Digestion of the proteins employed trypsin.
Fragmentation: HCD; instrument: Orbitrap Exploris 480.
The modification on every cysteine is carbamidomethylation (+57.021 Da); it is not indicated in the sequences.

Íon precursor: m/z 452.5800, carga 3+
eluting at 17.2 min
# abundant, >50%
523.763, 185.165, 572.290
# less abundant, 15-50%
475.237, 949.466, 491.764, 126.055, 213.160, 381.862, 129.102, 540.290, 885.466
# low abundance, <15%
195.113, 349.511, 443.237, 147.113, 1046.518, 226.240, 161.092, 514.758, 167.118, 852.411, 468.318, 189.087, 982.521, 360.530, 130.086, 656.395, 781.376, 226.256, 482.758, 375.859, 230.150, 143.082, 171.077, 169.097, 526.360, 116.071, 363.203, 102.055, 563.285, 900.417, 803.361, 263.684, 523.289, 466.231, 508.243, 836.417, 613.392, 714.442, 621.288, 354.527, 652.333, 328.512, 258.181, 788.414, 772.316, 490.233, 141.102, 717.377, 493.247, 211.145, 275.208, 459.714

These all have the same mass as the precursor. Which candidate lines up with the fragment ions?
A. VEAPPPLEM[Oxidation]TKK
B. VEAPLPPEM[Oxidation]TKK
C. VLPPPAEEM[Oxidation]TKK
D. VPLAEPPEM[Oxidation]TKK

Option C: VLPPPAEEM[Oxidation]TKK. Match counts for b and y ions: 4 for A, 4 for B, 12 for C and 6 for D.

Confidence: 99%
Ions assigned: 102.06 immonium E | 129.10 y1-H2O | 130.09 y1-NH3 | 141.10 int PA-CO | 147.11 y1 | 167.12 int PP-CO | 169.10 int PA | 185.17 a2 | 195.11 int PP | 211.15 int LP | 213.16 b2 | 230.15 int TK | 258.18 y2-NH3 | 275.21 y2 | 349.51 y9+++ | 363.20 int PPPA | 381.86 y10+++ | 443.24 y8-CH4SO++ | 466.23 y8-H2O++ | 475.24 y8++ | 491.76 y9-CH4SO++ | 514.76 y9-H2O++ | 523.29 y4 | 523.76 y9++ | 540.29 y10-CH4SO++ | 563.29 y10-H2O++ | 572.29 y10++ | 621.29 int PPPAEE | 652.33 y5 | 717.38 y6-CH4SO | 781.38 y6 | 788.41 y7-CH4SO | 852.41 y7 | 885.47 y8-CH4SO | 949.47 y8 | 982.52 y9-CH4SO | 1046.52 y9